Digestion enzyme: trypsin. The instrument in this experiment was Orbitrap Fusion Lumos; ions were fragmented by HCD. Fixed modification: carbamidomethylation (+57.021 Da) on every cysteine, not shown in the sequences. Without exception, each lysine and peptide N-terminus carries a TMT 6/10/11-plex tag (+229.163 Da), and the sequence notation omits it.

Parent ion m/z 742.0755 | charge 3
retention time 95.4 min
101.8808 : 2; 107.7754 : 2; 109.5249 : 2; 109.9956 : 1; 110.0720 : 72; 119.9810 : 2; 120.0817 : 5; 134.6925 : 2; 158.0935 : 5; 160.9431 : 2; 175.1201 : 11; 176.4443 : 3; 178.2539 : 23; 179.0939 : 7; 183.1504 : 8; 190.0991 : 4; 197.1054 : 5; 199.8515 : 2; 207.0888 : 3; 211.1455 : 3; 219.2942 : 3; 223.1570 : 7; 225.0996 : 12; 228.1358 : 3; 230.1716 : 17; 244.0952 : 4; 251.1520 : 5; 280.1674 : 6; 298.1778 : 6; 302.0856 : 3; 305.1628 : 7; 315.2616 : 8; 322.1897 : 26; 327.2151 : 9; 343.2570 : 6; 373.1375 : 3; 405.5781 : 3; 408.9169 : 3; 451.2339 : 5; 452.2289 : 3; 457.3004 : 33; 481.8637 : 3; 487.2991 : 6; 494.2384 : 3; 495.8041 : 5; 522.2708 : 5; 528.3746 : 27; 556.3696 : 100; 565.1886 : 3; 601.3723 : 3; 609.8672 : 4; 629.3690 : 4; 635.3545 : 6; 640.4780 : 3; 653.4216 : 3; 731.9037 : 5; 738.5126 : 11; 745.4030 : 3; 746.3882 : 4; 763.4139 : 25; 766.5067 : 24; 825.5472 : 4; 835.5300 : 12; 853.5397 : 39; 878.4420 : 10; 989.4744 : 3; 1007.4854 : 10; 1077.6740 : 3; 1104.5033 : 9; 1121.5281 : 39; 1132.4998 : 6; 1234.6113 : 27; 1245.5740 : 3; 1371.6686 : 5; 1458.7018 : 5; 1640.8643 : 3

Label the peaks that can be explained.
556.3696: b4 | 110.0720: Imm-H | 853.5397: b7 | 1121.5281: y9 | 457.3004: b3 | 1234.6113: y10 | 528.3746: a4 | 322.1897: y2 | 763.4139: y6 | 766.5067: b6 | 230.1716: tag ion | 225.0996: internal SH | 835.5300: b7-H2O | 175.1201: y1 | 738.5126: a6 | 878.4420: y7 | 1007.4854: y8 | 1104.5033: y9-NH3 | 183.1504: internal PI-CO | 315.2616: a1 | 223.1570: internal HL-CO | 305.1628: y2-NH3 | 343.2570: b1 | 635.3545: y5 | 298.1778: internal PIS | 280.1674: internal PIS-H2O | 1458.7018: y12 | 522.2708: y4 | 451.2339: y3 | 1371.6686: y11 | 495.8041: b8++ | 158.0935: y1-NH3 | 120.0817: Imm-F | 197.1054: internal SH-CO | 251.1520: internal HL | 746.3882: y6-NH3 | 825.5472: a7 | 244.0952: internal NE | 228.1358: internal LN | 653.4216: b5 | 373.1375: internal EDQ | 989.4744: y8-H2O | 745.4030: y6-H2O | 207.0888: internal SH-H2O | 211.1455: internal PI | 452.2289: internal SHLN | 494.2384: internal HLNE

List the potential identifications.
* IGGVPISHLNEDQLAEFR [99%]

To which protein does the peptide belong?
ABC transporter related (Dhaf_0492, B8FU10), residues 70 to 87.